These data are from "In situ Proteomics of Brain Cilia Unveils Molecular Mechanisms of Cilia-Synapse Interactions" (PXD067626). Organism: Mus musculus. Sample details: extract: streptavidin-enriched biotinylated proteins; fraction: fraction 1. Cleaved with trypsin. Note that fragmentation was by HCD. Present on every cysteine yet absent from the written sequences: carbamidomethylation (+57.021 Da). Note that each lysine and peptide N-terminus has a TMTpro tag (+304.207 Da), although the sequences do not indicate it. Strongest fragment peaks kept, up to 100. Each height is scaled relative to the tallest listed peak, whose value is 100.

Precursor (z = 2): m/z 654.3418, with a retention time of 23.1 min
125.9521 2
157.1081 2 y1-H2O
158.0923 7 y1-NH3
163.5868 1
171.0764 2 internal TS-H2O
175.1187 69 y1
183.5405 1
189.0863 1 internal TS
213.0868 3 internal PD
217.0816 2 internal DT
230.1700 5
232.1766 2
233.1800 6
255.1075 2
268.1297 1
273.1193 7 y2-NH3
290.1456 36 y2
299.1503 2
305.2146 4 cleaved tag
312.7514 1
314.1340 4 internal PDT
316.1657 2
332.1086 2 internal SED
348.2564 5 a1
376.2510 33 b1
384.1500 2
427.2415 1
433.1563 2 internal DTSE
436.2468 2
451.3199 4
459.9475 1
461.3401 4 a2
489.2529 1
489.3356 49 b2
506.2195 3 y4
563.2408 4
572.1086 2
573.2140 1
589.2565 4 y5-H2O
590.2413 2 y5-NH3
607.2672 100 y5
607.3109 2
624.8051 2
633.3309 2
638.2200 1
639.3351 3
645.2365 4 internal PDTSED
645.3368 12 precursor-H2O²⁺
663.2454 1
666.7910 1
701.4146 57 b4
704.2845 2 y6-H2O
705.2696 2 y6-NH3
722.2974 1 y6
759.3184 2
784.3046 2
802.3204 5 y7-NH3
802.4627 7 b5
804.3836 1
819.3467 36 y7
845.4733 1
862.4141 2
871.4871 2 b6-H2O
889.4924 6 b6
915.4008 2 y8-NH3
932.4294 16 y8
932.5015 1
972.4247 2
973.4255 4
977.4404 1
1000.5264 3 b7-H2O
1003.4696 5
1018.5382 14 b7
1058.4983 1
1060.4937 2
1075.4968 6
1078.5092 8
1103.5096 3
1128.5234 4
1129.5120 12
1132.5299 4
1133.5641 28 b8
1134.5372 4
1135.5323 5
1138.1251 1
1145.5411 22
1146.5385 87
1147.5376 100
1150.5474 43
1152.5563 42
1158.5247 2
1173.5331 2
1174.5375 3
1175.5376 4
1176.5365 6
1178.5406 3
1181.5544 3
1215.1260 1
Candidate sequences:
* ALPDTSEDR (confidence 0.99)
Mods: only the fixed ones
Formula: C48[13C]7H91N13[15N]2O21
Precursor mass error: +0.1 ppm
Explained intensity: 54%
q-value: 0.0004
Organism: Mus musculus
Neutral mass: 1306.669 Da